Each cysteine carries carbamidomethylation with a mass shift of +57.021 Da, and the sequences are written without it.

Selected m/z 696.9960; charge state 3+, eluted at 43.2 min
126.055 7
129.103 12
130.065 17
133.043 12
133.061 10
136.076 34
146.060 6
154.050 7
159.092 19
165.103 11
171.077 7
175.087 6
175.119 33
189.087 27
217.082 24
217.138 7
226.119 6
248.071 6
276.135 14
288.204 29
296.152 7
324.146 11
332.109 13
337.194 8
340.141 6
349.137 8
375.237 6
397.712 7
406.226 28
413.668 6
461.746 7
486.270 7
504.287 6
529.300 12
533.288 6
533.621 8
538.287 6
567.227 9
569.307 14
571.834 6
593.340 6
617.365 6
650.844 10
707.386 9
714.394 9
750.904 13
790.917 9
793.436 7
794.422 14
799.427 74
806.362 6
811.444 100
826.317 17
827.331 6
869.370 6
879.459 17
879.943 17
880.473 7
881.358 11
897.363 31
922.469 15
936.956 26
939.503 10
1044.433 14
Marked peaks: 133.043 = immonium C(cam) | 175.119 = y1 | 189.087 = a2 | 217.082 = b2 | 288.204 = y2 | 332.109 = b3 | 486.270 = y4-H2O | 529.300 = y8 2+ | 617.365 = y5 | 650.844 = y10 2+ | 707.386 = y11 2+ | 750.904 = y12 2+ | 790.917 = y13-NH3 2+ | 799.427 = y13 2+ | 936.956 = y15 2+
Top candidate: SEDCPSIQDRFHLSEIR
P(correct): 0.99
Alternatives: nothing close
Formula: C87H137N27O31S | Monoisotopic mass: 2087.9695 Da | Intensity explained: 33% | Backbone bonds with an ion: 10 of 16 | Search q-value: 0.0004 | Source protein: Gamma-crystallin C (CRYGC, P07315) | Location: 106-122 | Organism: Homo sapiens | Neutral mass: 2087.966 Da | Order not fixed by the main ion series: S1-E2, Q8-D9, R10-H12, L13-E15

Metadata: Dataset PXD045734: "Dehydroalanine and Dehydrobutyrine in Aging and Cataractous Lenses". Taxonomy: Homo sapiens. Conditions of this sample: material: lens fiber cells; extract: urea-insoluble fraction; lens region: outer nucleus. Proteins were subjected to digestion with trypsin. Acquired on Q Exactive with HCD.